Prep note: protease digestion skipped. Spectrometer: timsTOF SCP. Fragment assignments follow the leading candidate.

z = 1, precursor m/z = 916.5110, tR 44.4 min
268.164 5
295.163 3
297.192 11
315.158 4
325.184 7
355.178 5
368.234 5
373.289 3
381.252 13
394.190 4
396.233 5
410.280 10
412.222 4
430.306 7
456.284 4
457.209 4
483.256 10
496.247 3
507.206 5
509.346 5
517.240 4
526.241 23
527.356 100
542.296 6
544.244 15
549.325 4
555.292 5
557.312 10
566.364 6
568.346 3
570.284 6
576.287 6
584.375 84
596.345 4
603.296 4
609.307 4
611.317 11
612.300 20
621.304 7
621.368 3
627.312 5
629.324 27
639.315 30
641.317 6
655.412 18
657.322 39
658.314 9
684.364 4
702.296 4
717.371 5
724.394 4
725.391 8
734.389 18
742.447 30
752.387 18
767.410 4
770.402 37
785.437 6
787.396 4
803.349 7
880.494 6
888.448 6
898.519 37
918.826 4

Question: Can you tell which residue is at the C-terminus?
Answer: The residue is lysine (K).

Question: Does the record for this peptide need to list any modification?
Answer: No, nothing to report.

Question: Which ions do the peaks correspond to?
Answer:
  373.289 y3 +LLK
  430.306 y4 +G
  527.356 y5 +P
  584.375 y6 +G
  655.412 y7 +A
  742.447 y8 +S
  544.244 b7
  657.322 b8 +L
  770.402 b9 +L
  526.241 b7-H2O
  639.315 b8-H2O
  752.387 b9-H2O
  629.324 a8
  898.519 prec-H2O
  268.164 internal PGL
  325.184 internal GPGL
  381.252 internal PGLL
  658.314 b8 isotope

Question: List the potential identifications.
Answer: SSSAGPGLLK (99%)

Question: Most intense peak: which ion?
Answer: m/z 527.356 = y5; the last 5 residues (PGLLK), charge 1+.